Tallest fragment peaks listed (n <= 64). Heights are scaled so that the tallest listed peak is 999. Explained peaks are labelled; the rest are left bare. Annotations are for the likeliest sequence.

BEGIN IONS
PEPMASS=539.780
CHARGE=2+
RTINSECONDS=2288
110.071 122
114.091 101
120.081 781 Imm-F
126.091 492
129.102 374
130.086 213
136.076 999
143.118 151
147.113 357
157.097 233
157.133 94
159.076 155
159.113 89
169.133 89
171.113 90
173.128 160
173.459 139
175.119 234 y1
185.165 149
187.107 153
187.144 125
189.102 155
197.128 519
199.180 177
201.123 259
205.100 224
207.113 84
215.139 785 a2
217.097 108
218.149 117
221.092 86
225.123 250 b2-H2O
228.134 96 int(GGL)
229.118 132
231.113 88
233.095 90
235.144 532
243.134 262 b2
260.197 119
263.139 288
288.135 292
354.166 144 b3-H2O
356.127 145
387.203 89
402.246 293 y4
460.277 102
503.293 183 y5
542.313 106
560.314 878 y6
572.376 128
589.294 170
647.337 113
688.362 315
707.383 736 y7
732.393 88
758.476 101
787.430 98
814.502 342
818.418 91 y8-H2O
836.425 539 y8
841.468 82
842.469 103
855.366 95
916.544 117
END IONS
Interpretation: ELEFGTGGLR (secure)
Modifications: none | Formula: C47H75N13O16 | Share of listed intensity explained: 35% | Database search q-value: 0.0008 | Observed mass: 1077.545 Da | Order taken from the database: E1-L2, G7-L9

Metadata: Proteolysis was carried out with trypsin. For these measurements the instrument was Orbitrap Fusion and fragmentation was done by HCD.